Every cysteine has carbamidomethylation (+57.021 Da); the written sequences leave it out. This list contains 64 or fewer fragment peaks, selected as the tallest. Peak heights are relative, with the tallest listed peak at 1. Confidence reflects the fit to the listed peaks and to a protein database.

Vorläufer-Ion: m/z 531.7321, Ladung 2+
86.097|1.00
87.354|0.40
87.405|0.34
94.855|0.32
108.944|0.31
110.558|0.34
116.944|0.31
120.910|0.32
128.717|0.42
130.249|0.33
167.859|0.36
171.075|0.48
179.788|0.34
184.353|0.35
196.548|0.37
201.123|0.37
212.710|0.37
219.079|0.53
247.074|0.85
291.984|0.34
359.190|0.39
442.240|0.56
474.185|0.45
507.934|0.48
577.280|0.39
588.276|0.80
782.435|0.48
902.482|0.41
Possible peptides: {"DMDIYSYR": "good, 90%"}
Modified residues: none
Chemical formula: C46H67N11O16S
Mass error: +0.8 ppm
Explained intensity: 26%
Bond coverage: 2 of 7
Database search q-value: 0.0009
Taxon: Sparus aurata
Precursor neutral mass: 1061.450 Da
Peak assignments: 588.28 [y4]; 247.07 [b2]; 219.08 [a2]; 86.10 [imm L/I]

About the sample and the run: Source organism: Sparus aurata. Digestion was done with trypsin. The experiment used Q Exactive as its mass spectrometer.